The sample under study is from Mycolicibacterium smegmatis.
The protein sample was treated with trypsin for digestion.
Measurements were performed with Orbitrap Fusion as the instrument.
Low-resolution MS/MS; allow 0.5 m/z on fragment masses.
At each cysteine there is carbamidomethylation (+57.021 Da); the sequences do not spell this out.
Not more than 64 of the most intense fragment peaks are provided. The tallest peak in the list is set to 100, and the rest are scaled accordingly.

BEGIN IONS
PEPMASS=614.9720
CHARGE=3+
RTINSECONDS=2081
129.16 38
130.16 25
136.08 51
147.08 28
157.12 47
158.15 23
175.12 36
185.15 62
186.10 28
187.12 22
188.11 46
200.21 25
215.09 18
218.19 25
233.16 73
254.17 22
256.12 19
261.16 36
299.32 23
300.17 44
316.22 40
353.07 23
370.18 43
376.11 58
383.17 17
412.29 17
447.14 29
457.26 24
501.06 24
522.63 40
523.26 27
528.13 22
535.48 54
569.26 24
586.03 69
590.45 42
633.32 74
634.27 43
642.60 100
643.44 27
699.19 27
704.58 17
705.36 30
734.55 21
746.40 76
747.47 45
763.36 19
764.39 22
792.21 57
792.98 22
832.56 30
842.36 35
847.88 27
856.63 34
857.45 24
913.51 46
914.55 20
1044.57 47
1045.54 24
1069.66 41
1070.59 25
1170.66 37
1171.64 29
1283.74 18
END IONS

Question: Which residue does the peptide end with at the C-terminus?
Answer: Lysine, K.

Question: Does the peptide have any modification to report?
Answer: No, none to report.

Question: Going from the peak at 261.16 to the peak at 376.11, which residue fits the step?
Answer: Gap: 114.95 | Match: aspartate (D) | Residue mass: 115.03

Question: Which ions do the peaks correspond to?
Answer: 147.08 (y(1)); 218.19 (y(2)); 590.45 (y(5)); 705.36 (y(6)); 842.36 (y(7)); 913.51 (y(8)); 1069.66 (y(10)); 535.48 (y(10)²⁺); 1170.66 (y(11)); 586.03 (y(11)²⁺); 1283.74 (y(12)); 642.60 (y(12)²⁺); 699.19 (y(13)²⁺); 734.55 (y(14)²⁺); 792.21 (y(15)²⁺); 856.63 (y(16)²⁺); 261.16 (b(2)); 376.11 (b(3)); 447.14 (b(4)); 129.16 (y(1)-H2O); 200.21 (y(2)-H2O); 233.16 (a(2)); 914.55 (y(8) isotope); 1070.59 (y(10) isotope); 1171.64 (y(11) isotope)

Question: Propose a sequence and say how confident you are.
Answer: MEDAILTGVAHDRSEAK (confidence 0.99)

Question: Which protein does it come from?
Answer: Aspartokinase (ask, I7GFK4), residues 250 to 266.